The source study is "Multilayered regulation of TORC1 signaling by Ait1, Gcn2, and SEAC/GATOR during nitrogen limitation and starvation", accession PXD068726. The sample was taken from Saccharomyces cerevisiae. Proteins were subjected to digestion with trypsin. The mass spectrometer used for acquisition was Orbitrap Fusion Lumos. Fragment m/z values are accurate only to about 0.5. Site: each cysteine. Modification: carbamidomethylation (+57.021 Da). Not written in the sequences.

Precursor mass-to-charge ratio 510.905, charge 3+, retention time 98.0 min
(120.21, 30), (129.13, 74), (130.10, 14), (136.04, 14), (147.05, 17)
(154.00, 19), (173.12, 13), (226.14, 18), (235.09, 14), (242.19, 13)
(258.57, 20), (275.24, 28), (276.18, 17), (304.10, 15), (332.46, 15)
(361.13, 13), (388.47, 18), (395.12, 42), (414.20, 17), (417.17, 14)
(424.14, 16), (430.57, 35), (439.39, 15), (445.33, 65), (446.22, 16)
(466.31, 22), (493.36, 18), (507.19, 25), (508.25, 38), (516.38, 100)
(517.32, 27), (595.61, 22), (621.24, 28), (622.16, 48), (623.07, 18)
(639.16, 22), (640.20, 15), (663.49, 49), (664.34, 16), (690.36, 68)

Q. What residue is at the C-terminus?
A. Lysine, K.

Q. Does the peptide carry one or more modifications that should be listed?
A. Yes, specifically phosphorylation on S4.

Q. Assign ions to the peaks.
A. {"120.21": "imm(F)", "129.13": "y1-H2O", "147.05": "y1", "226.14": "b2-H2O", "275.24": "y2", "332.46": "y6²⁺", "445.33": "y4", "507.19": "b5-H2O", "508.25": "b9²⁺", "516.38": "y5", "517.32": "y5+i", "622.16": "b6-H2O", "623.07": "b6-H2O+i", "663.49": "y6", "664.34": "y6+i"}

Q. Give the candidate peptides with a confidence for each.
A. ENGS(+79.97)GDDLFAGLKK
Chance of being right: 99%

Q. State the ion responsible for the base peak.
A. m/z 516.38 is due to y5, that is, the last 5 residues (AGLKK), charge 1+.